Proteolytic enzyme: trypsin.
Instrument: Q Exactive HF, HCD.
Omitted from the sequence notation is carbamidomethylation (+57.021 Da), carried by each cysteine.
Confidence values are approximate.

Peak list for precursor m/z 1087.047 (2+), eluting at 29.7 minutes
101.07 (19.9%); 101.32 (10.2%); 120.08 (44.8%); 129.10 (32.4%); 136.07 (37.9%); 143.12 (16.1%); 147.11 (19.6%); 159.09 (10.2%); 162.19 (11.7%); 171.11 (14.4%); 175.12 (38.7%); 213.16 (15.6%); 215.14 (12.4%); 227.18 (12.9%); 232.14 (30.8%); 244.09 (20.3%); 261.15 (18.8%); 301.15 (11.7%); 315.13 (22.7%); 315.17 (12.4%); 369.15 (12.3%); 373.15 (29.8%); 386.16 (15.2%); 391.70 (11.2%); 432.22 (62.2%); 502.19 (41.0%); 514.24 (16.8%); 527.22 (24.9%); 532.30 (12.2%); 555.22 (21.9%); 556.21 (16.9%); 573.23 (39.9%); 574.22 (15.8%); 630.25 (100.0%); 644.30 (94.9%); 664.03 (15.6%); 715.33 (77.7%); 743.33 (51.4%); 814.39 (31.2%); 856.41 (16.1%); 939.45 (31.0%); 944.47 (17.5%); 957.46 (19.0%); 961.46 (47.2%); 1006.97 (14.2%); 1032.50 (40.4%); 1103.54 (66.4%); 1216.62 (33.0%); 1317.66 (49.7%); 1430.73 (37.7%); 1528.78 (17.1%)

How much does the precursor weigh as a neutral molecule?
(m/z − 1.00728) × 2 = 2172.079 Da.

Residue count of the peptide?
21 residues.

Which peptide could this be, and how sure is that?
[Gln->pyro-Glu]-QFNEAGLLTLAAFVAPDAEGR
P(correct): 99%
Also possible: none

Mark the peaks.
[(101.07, "imm. Q"), (120.08, "imm. F"), (143.12, "int. GL-CO"), (171.11, "int. GL"), (175.12, "y1"), (215.14, "int. LT"), (227.18, "int. LL"), (232.14, "y2"), (244.09, "int. NE"), (315.13, "int. NEA"), (373.15, "b3"), (432.22, "y4"), (502.19, "b4"), (555.22, "b5-H2O"), (573.23, "b5"), (630.25, "b6"), (644.30, "y6"), (715.33, "y7"), (743.33, "b7"), (814.39, "y8"), (856.41, "b8"), (939.45, "b9-H2O"), (957.46, "b9"), (961.46, "y9"), (1032.50, "y10"), (1103.54, "y11"), (1216.62, "y12"), (1317.66, "y13")]

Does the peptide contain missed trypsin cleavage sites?
Zero missed sites.

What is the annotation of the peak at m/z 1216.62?
What appears at m/z 1216.62 is y12, namely the last 12 residues (LAAFVAPDAEGR), charge 1+.

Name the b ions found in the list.
b3, b4, b5, b6, b7, b8 and b9.